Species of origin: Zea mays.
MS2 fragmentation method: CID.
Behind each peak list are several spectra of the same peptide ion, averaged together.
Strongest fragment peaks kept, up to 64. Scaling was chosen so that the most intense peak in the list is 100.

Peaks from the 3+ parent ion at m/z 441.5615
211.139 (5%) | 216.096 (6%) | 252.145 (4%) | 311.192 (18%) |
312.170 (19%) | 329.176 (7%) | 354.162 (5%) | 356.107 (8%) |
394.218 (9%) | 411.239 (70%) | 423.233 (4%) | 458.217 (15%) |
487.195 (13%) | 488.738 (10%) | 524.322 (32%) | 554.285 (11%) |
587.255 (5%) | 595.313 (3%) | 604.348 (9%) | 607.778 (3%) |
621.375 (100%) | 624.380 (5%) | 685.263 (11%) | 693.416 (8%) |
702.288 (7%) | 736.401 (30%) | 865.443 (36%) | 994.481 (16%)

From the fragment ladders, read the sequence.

The precursor has m/z 441.5615 and charge 3+, which gives a neutral mass of 1321.663 Da.

From a start of water plus a proton (19.018), the y ions read from the C-terminal end:
y2 312.170: +293.152 = a gap that could be H + R
y3 411.239: +99.069 = V
y4 524.322: +113.083 = L/I
y5 621.375: +97.053 = P
y6 736.401: +115.026 = D
y7 865.443: +129.042 = E
y8 994.481: +129.038 = E
Whole peptide (MH+) minus the last y ion: 328.19 = a gap that this step does not resolve

b series, read from the N-terminus, starting from a proton (1.007):
b2 216.096: +215.089 = a gap that could be N + T, or Q + S
b3 329.176: +113.080 = L/I
b4 458.217: +129.041 = E
b5 587.255: +129.038 = E
b6 702.288: +115.033 = D

What the steps support is [gap 215.089]LEEDPLV[gap 293.152]; they leave the rest open. Mass does not tell L from I, so L stands for either.

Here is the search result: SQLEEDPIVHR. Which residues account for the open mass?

Gap 215.089 -> SQ (215.091)
Gap 293.152 -> HR (293.160)
Total: 1321.663 Da calculated, 1321.663 Da from the precursor.

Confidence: 99%
Identified fragments: int PI (211.139); b2 (216.096); y5++ (311.192); y2 (312.170); b3 (329.176); y3-NH3 (394.218); y3 (411.239); b4 (458.217); int LEED (487.195); y8-H2O++ (488.738); y4 (524.322); y9++ (554.285); b5 (587.255); y5-NH3 (604.348); y5 (621.375); b6-NH3 (685.263); b6 (702.288); y6 (736.401); y7 (865.443); y8 (994.481)